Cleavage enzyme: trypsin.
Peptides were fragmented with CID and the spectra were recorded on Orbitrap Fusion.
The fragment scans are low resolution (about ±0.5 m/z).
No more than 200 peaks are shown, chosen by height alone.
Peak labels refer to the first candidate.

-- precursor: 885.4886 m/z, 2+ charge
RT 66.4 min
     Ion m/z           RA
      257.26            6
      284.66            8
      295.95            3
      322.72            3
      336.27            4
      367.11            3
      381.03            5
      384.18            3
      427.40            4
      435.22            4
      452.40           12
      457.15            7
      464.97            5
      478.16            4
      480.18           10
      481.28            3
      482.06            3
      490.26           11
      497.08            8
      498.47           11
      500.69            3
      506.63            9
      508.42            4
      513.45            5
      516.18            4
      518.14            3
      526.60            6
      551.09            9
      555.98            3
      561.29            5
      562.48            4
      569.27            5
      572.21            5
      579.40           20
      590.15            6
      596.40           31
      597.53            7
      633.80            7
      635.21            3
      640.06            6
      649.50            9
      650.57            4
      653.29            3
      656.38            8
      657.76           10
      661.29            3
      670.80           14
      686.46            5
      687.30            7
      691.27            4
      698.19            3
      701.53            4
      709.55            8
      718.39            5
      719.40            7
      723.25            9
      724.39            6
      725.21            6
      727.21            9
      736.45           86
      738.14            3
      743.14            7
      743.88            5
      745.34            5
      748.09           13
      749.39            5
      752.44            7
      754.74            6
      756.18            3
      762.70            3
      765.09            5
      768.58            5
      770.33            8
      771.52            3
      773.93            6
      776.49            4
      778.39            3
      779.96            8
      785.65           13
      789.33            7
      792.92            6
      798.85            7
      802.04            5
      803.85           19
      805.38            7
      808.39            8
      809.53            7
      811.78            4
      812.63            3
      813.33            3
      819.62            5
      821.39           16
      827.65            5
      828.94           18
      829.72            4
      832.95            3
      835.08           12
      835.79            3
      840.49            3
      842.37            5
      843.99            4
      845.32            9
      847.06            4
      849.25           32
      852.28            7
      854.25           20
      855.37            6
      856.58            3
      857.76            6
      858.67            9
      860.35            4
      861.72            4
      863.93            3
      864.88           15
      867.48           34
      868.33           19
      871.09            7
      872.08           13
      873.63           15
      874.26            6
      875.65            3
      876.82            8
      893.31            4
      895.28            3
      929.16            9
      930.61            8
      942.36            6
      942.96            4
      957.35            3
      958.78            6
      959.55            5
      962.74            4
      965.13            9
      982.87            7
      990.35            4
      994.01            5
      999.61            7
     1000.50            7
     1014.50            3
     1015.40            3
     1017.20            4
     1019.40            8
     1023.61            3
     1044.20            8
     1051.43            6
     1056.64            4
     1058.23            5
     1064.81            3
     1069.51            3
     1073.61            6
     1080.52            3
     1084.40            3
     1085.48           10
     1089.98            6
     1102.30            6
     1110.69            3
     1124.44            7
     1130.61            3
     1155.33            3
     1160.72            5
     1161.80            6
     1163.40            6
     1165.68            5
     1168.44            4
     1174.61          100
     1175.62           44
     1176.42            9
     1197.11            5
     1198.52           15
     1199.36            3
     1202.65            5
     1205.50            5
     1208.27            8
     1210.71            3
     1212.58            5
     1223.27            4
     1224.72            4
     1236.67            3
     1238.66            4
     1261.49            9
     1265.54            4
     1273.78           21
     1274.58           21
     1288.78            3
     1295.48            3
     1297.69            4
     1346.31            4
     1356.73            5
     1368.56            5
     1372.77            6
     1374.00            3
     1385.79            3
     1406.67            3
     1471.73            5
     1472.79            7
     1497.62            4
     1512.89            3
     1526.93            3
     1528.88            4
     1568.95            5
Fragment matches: 649.50 [y6], 849.25 [y8], 1174.61 [y11], 1273.78 [y12], 1372.77 [y13], 497.08 [b5], 596.40 [b6], 808.39 [b8], 480.18 [b5-NH3], 579.40 [b6-NH3], 1274.58 [b13-H2O], 257.26 [a3], 481.28 [b5-NH3 isotope], 597.53 [b6 isotope], 650.57 [y6 isotope], 1175.62 [y11 isotope]
Suggested sequence: ANVLVVPDLEAGNM[+15.9949]LAK, near certain, 99%
Molecular formula: C77H132N20O25S
Calculated monoisotopic mass: 1768.9393 Da
Backbone bonds with an ion: 6 of 16
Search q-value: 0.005
Measured neutral mass: 1768.963 Da
Residues the ladder does not order: A1-L4, P7-D8, E10-A11, G12-K17